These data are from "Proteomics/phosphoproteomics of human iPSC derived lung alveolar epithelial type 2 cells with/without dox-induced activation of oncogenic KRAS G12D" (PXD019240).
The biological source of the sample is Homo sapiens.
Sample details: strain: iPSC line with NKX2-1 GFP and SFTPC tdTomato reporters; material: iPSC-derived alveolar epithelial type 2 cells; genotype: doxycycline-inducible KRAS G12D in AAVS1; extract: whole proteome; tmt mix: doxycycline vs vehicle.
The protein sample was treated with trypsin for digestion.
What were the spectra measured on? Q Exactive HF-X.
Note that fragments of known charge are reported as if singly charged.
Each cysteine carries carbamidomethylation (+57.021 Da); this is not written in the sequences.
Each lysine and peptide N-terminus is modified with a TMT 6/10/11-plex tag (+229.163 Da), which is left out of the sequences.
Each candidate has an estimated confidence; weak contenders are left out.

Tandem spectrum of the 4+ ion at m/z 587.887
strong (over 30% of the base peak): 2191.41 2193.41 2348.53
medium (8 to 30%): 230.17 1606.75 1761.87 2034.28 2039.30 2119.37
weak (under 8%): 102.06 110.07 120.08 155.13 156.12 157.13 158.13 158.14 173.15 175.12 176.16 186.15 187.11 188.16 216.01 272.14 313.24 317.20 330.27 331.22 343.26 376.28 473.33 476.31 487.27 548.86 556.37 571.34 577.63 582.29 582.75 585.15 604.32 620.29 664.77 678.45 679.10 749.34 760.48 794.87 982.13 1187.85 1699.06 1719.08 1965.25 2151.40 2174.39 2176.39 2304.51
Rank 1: STGEVTKKKPK
Confidence in the match: 0.90
Modifications: only the fixed ones; Calculated monoisotopic mass: 2347.5177 Da; Neutral mass: 2347.519 Da
Annotation: 102.06 Imm-E; 230.17 tag ion; 317.20 b1; 376.28 y1; 473.33 y2; 604.32 b4; 1187.85 y4; 2348.53 precursor